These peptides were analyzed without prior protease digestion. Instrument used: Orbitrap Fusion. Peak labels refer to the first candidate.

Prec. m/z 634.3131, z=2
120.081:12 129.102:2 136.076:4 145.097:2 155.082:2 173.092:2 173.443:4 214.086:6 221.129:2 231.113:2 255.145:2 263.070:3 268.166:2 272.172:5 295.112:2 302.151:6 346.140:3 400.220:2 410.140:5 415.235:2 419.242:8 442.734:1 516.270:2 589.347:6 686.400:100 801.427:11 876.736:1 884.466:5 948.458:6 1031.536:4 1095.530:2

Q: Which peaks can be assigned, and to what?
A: 272.172 y2 +PR, 419.242 y3 +F, 589.347 y5 +GI, 686.400 y6 +P, 801.427 y7 +D, 948.458 y8 +M(+15.99), 1095.530 y9 +F, 173.092 b2 +AT, 255.145 y2-NH3, 884.466 y8-CH4SO, 1031.536 y9-CH4SO, 155.082 b2-H2O, 302.151 b3-H2O, 145.097 a2, 263.070 int M(+15.99)D, 268.166 int PGI, 295.112 int FM(+15.99), 410.140 int FM(+15.99)D, 415.235 int PGIF, 120.081 immonium F

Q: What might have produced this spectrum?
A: ATFM(+15.99)DPGIFPR
ID confidence: 0.99